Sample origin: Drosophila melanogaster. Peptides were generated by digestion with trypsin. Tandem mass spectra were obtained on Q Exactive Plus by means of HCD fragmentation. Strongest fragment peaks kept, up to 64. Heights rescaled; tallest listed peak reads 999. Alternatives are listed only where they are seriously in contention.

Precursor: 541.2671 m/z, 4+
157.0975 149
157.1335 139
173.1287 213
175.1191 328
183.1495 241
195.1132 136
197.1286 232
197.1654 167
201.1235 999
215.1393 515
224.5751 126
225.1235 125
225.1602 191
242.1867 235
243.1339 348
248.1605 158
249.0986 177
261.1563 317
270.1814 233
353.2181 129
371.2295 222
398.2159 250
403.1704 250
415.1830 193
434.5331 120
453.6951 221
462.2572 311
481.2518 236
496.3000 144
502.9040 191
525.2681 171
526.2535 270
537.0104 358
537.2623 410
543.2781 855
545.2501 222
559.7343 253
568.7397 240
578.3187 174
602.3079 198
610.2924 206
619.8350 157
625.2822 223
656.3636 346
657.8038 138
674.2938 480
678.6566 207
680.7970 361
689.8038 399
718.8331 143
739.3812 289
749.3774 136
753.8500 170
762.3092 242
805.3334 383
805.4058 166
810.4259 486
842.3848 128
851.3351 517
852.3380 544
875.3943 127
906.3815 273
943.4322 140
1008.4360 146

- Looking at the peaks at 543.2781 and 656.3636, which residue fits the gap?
  The difference is 113.0855, which corresponds to leucine or isoleucine (L/I), residue mass 113.0841.

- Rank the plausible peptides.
    KLEGDLKEIETTMEM[Oxidation]HNK (0.99)

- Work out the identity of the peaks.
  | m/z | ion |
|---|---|
| 543.2781 | b5 |
| 215.1393 | int. LE-CO |
| 674.2938 | y5 |
| 537.2623 | precursor-NH3^4 M+1 |
| 689.8038 | y11^2 |
| 805.3334 | y6 |
| 680.7970 | y11-H2O^2 |
| 537.0104 | precursor-NH3^4 |
| 243.1339 | int. LE |
| 656.3636 | b6 |
| 261.1563 | y2 |
| 906.3815 | y7 |
| 526.2535 | b5-NH3 |
| 559.7343 | y9-H2O^2 |
| 398.2159 | y3 |
| 403.1704 | y6^2 |
| 568.7397 | y9^2 |
| 481.2518 | y4-CH4SO |
| 242.1867 | b2 |
| 625.2822 | y10^2 |
| 545.2501 | y4 |
| 371.2295 | b3 |
| 453.6951 | y7^2 |
| 678.6566 | y17^3 |
| 610.2924 | y5-CH4SO |
| 415.1830 | int. LEGD |
| 225.1602 | b2-NH3 |
| 502.9040 | y12^3 |
| 578.3187 | b10^2 |
| 525.2681 | b5-H2O |
| 753.8500 | y12^2 |
| 619.8350 | b11-H2O^2 |
| 943.4322 | y8-CH4SO |
| 657.8038 | y11-CH4SO^2 |
| 353.2181 | b3-H2O |
| 842.3848 | y7-CH4SO |
| 225.1235 | int. LE-H2O |

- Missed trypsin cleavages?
  After K1 and K7; 2 in total.

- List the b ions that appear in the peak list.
  b2, b3, b5, b6 and b10.

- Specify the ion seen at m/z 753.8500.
  At m/z 753.8500 the ion is y12^2, which denotes the last 12 residues (KEIETTMEMHNK), charge 2+.

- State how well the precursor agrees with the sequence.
  The computed m/z is 541.2672; the error is therefore -0.1 ppm.